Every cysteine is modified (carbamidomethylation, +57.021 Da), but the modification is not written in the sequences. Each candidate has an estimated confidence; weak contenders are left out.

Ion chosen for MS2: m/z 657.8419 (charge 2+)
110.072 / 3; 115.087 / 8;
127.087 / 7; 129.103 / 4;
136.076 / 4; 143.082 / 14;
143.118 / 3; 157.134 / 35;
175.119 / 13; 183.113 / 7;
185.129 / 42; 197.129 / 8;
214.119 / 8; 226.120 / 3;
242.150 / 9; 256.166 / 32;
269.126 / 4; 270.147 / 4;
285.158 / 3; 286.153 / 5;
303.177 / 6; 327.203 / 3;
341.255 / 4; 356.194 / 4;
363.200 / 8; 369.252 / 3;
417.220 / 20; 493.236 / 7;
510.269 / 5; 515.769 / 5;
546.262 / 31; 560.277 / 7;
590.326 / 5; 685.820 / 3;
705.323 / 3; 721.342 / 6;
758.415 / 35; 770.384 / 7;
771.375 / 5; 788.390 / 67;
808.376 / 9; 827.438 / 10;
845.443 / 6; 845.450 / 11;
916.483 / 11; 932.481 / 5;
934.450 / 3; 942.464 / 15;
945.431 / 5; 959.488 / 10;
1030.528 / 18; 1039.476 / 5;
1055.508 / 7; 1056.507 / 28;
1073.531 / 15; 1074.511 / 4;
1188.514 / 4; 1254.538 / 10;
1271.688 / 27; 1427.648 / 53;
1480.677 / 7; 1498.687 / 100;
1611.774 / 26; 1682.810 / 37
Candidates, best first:
- AAVNK[Carbamyl]ELENQR - good, 90%
Calculated monoisotopic mass: 1313.6688 Da
Intensity explained: 30%
Cleavages seen: 8 of 10
Protein match: Isoleucine--tRNA ligase (ileS, Q9HVM4)
Fragment ions:
115.087  a2+
143.082  b2+
175.119  y1+
242.150  b3+
285.158  AVN internal
286.153  y2-NH3+
303.177  y2+
356.194  b4+
417.220  y3+
510.269  b5-NH3+
546.262  y4+
770.384  y6-H2O+
788.390  y6+
942.464  y7-NH3+
959.488  y7+
1056.507  y8-NH3+
1073.531  y8+

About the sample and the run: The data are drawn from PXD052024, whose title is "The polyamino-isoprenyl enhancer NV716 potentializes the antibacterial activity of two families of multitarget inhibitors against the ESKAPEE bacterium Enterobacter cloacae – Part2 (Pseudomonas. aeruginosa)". Source organism: Pseudomonas aeruginosa BWHPSA046. Recorded for this sample: strain: PAO1; material: total cell lysate; extract: streptavidin enrichment of desthiobiotin-clicked proteins. Proteins were proteolysed with trypsin. The instrument used was Q Exactive Plus. The peak lists were processed by MaxQuant, which moves fragments of known charge to their 1+ m/z.